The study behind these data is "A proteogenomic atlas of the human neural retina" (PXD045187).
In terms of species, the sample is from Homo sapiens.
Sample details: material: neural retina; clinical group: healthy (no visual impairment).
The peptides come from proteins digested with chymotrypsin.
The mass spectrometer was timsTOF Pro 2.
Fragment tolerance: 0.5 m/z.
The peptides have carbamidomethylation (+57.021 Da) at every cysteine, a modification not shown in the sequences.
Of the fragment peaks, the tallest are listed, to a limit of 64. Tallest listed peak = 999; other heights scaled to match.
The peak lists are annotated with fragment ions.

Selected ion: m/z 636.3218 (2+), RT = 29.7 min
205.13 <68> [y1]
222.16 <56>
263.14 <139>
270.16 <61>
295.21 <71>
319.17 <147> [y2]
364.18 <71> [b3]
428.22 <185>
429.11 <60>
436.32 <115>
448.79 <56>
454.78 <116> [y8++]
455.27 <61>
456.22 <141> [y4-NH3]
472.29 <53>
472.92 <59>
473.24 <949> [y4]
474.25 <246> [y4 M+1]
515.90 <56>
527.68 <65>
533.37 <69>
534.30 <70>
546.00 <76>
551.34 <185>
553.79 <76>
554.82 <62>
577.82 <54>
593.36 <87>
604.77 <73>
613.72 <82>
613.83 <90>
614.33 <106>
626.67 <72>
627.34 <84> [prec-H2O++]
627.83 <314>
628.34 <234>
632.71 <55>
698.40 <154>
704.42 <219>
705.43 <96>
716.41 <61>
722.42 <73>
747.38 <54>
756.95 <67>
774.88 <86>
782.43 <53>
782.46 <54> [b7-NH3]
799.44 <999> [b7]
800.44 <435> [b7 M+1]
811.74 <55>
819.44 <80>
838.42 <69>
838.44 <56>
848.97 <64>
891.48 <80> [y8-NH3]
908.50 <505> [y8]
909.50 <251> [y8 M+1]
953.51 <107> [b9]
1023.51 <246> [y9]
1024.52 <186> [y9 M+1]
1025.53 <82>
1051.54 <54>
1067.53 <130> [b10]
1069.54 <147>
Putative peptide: TFDPKPIPGNW
Confidence in the match: 99%
Chemical formula: C61H86N14O16 | Explained intensity: 53% | Protein match: Glutamine synthetase (GLUL, P15104) | Location: 237-247 | Measured neutral mass: 1270.629 Da | Order taken from the database: T1-F2, P4-I7, P8-G9